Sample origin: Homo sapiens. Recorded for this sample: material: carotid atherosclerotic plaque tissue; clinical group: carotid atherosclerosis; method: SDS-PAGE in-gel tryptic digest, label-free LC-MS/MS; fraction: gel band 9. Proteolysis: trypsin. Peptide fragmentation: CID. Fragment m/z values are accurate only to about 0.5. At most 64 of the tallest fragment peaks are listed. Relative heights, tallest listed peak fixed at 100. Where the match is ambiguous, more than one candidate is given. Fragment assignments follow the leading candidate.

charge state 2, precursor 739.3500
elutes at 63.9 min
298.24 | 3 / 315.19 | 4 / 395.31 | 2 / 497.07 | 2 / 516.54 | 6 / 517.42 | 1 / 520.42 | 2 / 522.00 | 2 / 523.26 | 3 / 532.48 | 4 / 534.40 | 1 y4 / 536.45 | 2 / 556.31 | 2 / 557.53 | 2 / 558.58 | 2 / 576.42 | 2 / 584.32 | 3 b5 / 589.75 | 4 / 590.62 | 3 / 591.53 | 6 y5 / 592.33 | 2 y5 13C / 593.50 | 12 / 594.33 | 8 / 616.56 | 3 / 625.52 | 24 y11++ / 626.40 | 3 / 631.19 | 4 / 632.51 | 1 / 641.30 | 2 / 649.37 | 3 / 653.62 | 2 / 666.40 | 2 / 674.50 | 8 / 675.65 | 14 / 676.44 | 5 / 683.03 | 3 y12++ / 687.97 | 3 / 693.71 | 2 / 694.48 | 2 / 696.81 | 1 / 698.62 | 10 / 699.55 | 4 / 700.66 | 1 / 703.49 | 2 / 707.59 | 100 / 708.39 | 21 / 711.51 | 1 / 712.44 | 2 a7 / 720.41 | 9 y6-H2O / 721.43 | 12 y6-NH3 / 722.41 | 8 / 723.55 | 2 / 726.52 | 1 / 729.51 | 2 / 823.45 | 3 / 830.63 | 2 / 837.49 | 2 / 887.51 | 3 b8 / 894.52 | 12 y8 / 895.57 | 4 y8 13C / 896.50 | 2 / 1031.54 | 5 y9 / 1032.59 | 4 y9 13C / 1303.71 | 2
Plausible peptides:
  IDAM(ox)HGVM(ox)GPYVR	0.99
PTMs: oxidation on M4 and oxidation on M8; Molecular formula: C63H100N18O19S2; Error: +0.1 ppm; Backbone bonds with an ion: 6 of 12; Protein: Phosphoglucomutase-like protein 5 (PGM5, Q15124); Position in protein: 227-239; Order not fixed by the main ion series: A3-M4, G6-M8, P10-R13